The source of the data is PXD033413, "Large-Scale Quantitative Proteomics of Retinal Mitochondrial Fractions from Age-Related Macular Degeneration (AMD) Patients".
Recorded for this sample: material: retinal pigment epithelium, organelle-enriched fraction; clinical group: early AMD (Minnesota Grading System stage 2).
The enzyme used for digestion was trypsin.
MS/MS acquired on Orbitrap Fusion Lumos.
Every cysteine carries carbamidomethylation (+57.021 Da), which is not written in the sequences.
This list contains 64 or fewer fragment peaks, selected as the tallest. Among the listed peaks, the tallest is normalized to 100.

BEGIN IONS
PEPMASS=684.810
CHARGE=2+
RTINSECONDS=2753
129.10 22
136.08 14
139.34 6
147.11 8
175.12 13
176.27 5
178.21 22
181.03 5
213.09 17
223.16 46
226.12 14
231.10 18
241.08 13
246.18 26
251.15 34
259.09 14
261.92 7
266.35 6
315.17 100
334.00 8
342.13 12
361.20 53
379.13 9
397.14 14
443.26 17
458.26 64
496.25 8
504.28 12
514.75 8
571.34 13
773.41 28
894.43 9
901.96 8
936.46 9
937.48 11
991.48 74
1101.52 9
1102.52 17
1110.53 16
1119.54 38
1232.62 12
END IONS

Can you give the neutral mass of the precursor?
1367.605 Da [(m/z − 1.00728) × 2].

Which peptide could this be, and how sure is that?
EESSYSDIPDVK
Probability: 99%

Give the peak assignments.
147.11 y1, 246.18 y2, 458.26 y4, 571.34 y5, 773.41 y7, 936.46 y8, 1110.53 y10, 259.09 b2, 129.10 y1-H2O, 241.08 b2-H2O, 231.10 a2, 136.08 imm. Y
Likely also present: HIQPGAFDTLDR, 2+, precursor 685.34. Ions: 175.12 y1, 251.15 b2, 504.28 y4, 894.43 y8, 991.48 y9, 1119.54 y10, 1232.62 y11